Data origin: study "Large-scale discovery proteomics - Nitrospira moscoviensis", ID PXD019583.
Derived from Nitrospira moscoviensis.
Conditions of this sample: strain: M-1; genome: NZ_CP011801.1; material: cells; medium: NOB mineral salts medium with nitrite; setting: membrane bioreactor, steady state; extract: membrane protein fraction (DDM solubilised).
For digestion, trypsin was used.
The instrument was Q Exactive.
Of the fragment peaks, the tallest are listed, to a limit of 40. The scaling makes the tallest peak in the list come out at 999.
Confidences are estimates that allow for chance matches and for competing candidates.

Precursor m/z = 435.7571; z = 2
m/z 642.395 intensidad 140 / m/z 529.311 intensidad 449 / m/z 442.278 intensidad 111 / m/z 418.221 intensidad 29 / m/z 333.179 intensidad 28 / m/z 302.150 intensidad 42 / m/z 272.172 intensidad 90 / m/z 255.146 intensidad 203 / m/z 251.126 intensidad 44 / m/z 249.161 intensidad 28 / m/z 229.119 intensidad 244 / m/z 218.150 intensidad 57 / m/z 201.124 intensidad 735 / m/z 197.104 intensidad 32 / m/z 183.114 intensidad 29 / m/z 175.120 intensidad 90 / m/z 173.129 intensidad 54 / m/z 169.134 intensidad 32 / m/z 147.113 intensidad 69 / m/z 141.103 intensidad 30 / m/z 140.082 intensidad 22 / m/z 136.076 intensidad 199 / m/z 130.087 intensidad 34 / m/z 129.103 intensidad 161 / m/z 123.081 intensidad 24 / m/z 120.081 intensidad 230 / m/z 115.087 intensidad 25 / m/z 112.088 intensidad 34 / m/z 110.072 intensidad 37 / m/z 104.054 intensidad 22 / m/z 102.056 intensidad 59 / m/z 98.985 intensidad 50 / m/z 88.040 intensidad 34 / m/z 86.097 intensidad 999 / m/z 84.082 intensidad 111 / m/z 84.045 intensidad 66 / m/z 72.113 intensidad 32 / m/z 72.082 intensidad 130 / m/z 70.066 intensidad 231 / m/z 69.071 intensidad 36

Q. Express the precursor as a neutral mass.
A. 869.500 Da; that is (m/z − 1.00728) times 2.

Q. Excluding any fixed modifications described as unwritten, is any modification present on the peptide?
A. No modifications to list.

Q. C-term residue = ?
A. Arginine (R).

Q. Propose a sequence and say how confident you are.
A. DLISGIPR, probability 99%

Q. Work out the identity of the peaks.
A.
- Imm-P, 70.066
- Imm-L/I, 86.097
- a(1), 88.040
- Imm-R-NH3, 112.088
- y(1), 175.120
- a(2), 201.124
- b(2), 229.119
- y(2)-NH3, 255.146
- y(2), 272.172
- y(4), 442.278
- y(5), 529.311
- y(6), 642.395

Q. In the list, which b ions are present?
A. b2.

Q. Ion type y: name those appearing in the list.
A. y1, y2, y4, y5 and y6.